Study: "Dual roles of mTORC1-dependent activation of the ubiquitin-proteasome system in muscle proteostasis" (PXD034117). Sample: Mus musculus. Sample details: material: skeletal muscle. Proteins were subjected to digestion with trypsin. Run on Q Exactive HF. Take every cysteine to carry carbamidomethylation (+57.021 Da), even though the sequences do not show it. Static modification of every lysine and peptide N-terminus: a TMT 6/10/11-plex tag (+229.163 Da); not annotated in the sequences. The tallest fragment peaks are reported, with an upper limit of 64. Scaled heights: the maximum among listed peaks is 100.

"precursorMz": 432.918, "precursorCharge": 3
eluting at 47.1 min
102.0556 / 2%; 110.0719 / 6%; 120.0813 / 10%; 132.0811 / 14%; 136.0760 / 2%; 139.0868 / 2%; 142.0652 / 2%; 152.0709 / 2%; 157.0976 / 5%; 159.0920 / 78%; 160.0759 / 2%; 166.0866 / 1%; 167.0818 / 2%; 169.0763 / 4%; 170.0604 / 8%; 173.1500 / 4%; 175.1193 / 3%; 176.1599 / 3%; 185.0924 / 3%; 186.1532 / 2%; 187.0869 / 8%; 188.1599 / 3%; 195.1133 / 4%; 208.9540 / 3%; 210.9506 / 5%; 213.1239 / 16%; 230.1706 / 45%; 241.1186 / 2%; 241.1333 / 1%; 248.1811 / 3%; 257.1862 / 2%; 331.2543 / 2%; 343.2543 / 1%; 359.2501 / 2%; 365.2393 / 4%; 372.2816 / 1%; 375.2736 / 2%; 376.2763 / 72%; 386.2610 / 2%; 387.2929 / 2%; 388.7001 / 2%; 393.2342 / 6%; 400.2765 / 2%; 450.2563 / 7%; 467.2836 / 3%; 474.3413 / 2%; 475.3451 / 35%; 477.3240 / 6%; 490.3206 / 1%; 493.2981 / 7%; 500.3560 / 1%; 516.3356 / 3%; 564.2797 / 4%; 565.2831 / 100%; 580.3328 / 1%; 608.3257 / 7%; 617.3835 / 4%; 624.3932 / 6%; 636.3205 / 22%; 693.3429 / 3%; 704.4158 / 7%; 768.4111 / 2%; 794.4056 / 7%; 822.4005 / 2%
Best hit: YGDAWVK [0.99]
Mods: only the fixed ones
Molecular formula: C56[13C]8H95N11[15N]2O15
Theoretical neutral mass: 1295.7280 Da
Matched intensity: 68%
Cleavages seen: 6 of 6
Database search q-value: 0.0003
Protein match: Acetyl-coenzyme A synthetase 2-like, mitochondrial (Acss1, Q99NB1)
Location: 390-396
Precursor neutral mass: 1295.732 Da
Order taken from the database: none
Annotation: immonium Y = 136.0760 | immonium W = 159.0920 | whole tag = 230.1706 | y1-NH3 = 359.2501 | a1 = 365.2393 | y1 = 376.2763 | b1 = 393.2342 | b2 = 450.2563 | y2 = 475.3451 | b3 = 565.2831 | a4 = 608.3257 | b4 = 636.3205 | a5 = 794.4056 | b5 = 822.4005